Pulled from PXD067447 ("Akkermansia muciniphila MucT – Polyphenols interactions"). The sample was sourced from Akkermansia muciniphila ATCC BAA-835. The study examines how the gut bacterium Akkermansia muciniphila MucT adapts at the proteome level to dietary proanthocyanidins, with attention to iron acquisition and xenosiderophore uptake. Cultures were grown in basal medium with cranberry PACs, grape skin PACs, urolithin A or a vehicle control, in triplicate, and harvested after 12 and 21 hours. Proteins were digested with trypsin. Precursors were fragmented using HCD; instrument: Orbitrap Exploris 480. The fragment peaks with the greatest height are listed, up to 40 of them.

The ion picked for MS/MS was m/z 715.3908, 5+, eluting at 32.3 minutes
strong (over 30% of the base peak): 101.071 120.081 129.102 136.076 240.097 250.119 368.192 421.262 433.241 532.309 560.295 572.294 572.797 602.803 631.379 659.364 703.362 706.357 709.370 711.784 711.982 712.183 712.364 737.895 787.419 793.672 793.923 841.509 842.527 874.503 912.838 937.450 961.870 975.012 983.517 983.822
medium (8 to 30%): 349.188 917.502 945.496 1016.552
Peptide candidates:
1) QQGVNYFDTSGNRIPVDLKTQKLEPLVVSAAGK	uncertain, 60%
2) something else	uncertain, 40%
Measured neutral mass: 3571.918 Da
Labelled peaks: a1 101.071; immonium F 120.081; y1-H2O 129.102; immonium Y 136.076; b2-NH3 240.097; y9++ 421.262; y5 433.241; y6 532.309; y7 631.379; p-H2O^5 711.784; p-NH3^5 711.982; p-NH3^5 M+1 712.183; y9 841.509; y25+++ 874.503; y26+++ 912.838; b17-H2O++ 937.450; y27+++ 961.870